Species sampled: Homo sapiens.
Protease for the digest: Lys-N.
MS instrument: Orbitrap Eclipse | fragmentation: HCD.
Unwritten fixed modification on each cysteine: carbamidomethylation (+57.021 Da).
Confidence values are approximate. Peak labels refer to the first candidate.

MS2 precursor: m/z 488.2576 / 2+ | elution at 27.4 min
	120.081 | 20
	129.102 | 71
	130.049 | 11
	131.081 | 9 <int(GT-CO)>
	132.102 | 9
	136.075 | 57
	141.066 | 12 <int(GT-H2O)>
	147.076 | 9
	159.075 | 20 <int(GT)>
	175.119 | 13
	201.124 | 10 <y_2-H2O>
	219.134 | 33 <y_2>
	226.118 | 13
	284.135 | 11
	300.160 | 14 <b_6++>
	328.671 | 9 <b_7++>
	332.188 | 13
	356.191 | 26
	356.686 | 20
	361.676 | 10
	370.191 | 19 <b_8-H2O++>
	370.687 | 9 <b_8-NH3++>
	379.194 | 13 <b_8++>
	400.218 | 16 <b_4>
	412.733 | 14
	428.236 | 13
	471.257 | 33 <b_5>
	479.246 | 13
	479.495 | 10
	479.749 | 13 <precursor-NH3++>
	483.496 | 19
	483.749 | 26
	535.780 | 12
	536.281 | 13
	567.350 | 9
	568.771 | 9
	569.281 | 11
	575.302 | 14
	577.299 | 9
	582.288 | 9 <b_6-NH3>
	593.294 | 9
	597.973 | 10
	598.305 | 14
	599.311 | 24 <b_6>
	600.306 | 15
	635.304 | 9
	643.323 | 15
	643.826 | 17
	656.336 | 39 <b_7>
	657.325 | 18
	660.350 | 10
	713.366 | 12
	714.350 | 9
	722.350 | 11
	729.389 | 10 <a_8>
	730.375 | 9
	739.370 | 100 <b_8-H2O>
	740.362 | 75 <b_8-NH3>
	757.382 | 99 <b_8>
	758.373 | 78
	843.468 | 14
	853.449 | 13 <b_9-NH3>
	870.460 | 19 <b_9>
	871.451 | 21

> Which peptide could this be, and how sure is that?
KGVDAQGTLS
Confidence: 0.99
Lower-ranked matches: none

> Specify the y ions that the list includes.
y2.

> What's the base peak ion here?
m/z 739.370 is labelled b_8-H2O, which refers to the first 8 residues (KGVDAQGT), charge 1+ after loss of water.

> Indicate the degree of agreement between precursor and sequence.
The computed m/z is 488.2589; the error is therefore -2.7 ppm.

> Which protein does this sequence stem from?
Myelin basic protein (MBP, P02686), residues 276 to 285.